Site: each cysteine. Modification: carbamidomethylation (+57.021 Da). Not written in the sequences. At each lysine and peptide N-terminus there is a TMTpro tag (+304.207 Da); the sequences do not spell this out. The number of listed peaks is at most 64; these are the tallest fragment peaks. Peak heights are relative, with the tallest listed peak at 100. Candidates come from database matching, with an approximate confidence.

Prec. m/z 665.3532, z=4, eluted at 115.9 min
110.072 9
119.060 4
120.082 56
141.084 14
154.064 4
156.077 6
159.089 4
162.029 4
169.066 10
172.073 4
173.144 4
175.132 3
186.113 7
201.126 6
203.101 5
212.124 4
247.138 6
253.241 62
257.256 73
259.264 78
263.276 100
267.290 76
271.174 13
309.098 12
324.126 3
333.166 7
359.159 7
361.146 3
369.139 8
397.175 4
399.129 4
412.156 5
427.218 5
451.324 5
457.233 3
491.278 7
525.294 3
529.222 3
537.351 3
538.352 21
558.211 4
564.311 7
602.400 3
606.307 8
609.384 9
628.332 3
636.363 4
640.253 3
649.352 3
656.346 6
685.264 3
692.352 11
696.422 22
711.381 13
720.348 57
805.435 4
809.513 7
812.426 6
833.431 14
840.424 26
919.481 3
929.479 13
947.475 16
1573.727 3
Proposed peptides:
1) GEDNINVVEGNEQFISASK (confident)
Modifications: only the fixed ones
Molecular formula: C102[13C]14H186N26[15N]4O40
Theoretical neutral mass: 2657.3794 Da
Precursor mass error: +1.6 ppm
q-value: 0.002
Taxon: Bos taurus
Observed mass: 2657.384 Da
Termini: one end was not made by the enzyme
Stretches of unproven order: G1-E2, V7-F14
Fragment ions:
ion	m/z
y(1)	451.32
y(2)	538.35
y(3)	609.38
y(4)	696.42
y(5)	809.51
b(2)	491.28
b(3)	606.31
b(4)	720.35
b(5)	833.43
b(6)	947.48
a(4)	692.35
a(5)	805.44
a(6)	919.48
imm(F)	120.08

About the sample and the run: The material is from Cricetulus griseus. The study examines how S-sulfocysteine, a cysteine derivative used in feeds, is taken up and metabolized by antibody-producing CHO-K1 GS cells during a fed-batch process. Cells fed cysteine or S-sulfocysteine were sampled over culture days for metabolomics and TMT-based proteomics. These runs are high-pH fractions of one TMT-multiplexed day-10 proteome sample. Experimental condition: run type: fraction series; strain: CHO-K1 GS; material: cells; extract: tryptic peptides, high pH reversed-phase fraction; fraction: fraction 2. The sample was digested using trypsin. Source instrument: timsTOF Pro.